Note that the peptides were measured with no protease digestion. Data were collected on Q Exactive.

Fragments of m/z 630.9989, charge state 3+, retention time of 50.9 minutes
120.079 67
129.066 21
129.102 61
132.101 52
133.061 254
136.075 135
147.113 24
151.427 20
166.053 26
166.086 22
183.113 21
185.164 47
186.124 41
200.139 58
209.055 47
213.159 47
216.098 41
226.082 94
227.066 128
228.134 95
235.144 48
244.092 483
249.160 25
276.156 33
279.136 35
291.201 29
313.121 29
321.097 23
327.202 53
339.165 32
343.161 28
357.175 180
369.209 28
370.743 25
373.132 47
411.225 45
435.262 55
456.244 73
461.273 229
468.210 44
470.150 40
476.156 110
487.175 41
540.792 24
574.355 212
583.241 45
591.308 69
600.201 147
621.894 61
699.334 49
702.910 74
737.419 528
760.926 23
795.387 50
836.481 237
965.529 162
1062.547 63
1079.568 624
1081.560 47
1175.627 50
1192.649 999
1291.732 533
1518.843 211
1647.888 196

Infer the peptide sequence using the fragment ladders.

Charge 3+ and m/z 630.9989 put the neutral mass of the precursor at 1889.975 Da.

Beginning at water plus a proton (19.018), read the y ions from the C-terminus:
y1 147.113: +128.095 = K
y2 276.156: +129.043 = E
y4 461.273: +185.117 = a gap (could be G + K, in either order)
y5 574.355: +113.082 = L/I
y6 737.419: +163.064 = Y
y7 836.481: +99.062 = V
y8 965.529: +129.048 = E
y9 1079.568: +114.039 = N
y10 1192.649: +113.081 = L/I
y11 1291.732: +99.083 = V
y13 1518.843: +227.111 = a gap (could be L/I + N, or Q + V, in either order)
y14 1647.888: +129.045 = E
Remaining mass between the last y ion and MH+: 243.09 = a gap (could be D + Q, or E + N, or G + W, in either order)

b ions, from the N-terminus, starting at a proton (1.007):
b2 244.092: +243.085 = a gap (could be D + Q, or E + N, or G + W, in either order)
b3 373.132: +129.040 = E
b4 487.175: +114.043 = N
b6 699.334: +212.159 = a gap (could be L/I + V, in either order)

Across the two ladders, b 487.175 to the complement of y 1291.732: 113.08 = L/I

Result: [gap 243.085]ENLVLNEVYL[gap 185.117]EK, incomplete where a mass is shown. L = Leu or Ile.

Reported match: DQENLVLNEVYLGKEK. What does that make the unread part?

DQ weighs 243.086, for the gap of 243.085.
GK weighs 185.116, for the gap of 185.117.
The peptide's calculated mass is 1889.973 Da.

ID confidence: very strong
Ions assigned:
y10: 1192.65
y9: 1079.57
y11: 1291.73
y6: 737.42
b2: 244.09
y7: 836.48
y4: 461.27
y5: 574.36
y13: 1518.84
y14: 1647.89
int ENL: 357.18
y8: 965.53
imm Y: 136.08
b2-NH3: 227.07
int NL: 228.13
b2-H2O: 226.08
y12^2: 702.91
int ENLV: 456.24
y9-NH3: 1062.55
y1-H2O: 129.10
int NL-CO: 200.14
int NLV: 327.20
b7-NH3: 795.39
y10-NH3: 1175.63
b6: 699.33
int LV-CO: 185.16
int LV: 213.16
b3: 373.13
b5-NH3: 583.24
int GK: 186.12
b4: 487.18
a2: 216.10
b4-NH3: 470.15
y2: 276.16
int ENL-H2O: 339.17
int NEV: 343.16
y6^2: 369.21
y1: 147.11